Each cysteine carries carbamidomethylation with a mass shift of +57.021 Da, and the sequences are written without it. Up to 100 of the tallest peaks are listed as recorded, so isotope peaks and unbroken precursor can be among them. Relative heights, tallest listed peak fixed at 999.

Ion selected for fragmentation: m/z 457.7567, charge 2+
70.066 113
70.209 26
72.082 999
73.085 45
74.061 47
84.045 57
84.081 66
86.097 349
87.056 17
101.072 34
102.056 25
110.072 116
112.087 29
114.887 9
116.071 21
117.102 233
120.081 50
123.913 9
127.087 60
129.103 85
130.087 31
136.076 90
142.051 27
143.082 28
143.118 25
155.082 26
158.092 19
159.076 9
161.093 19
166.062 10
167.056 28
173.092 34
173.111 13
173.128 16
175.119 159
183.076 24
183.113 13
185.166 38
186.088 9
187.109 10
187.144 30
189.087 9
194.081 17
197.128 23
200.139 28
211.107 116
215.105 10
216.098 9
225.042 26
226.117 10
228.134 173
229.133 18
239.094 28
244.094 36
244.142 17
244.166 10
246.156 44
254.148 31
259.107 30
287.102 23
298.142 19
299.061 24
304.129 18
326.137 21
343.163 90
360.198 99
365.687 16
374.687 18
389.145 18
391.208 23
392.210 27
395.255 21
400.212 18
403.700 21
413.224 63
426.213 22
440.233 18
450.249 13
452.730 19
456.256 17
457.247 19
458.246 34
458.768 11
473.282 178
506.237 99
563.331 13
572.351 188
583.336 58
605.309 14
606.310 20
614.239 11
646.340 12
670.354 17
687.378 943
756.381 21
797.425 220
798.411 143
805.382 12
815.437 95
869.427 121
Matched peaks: 175.119 y1 +R, 246.156 y2 +A, 360.198 y3 +N, 473.282 y4 +L, 572.351 y5 +V, 687.378 y6 +D, 815.437 y7 +Q, 228.134 b2 +VQ, 343.163 b3 +D, 158.092 y1-NH3, 670.354 y6-NH3, 797.425 y7-H2O, 798.411 y7-NH3, 211.107 b2-NH3, 326.137 b3-NH3, 200.139 a2, 186.088 NA internal, 216.098 QD-CO internal, 244.094 QD internal, 72.082 immonium V, 84.045 immonium Q-NH3, 86.097 immonium L/I, 87.056 immonium N, 101.072 immonium Q, 112.087 immonium R-NH3, 73.085 immonium V isotope
Putative peptide: VQDVLNAR
Estimated confidence: 99%
Mods: none
Formula: C38H67N13O13
Calculated mass: 913.4981 Da
Precursor mass error: +0.8 ppm
Intensity explained: 63%
Cleavages seen: 7 of 7
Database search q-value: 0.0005
From protein: Phenylalanine--tRNA ligase alpha subunit (pheS, Q9I0A3)
Location: 67-74
Species: Pseudomonas aeruginosa
Observed mass: 913.499 Da

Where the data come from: Derived from Pseudomonas aeruginosa BWHPSA046. Recorded for this sample: strain: PAO1; material: total cell lysate; extract: streptavidin enrichment of desthiobiotin-clicked proteins. Protease for the digest: trypsin. Tandem mass spectra were obtained on Q Exactive Plus. Fragment peaks have been charge-reduced to 1+ wherever their charge could be determined.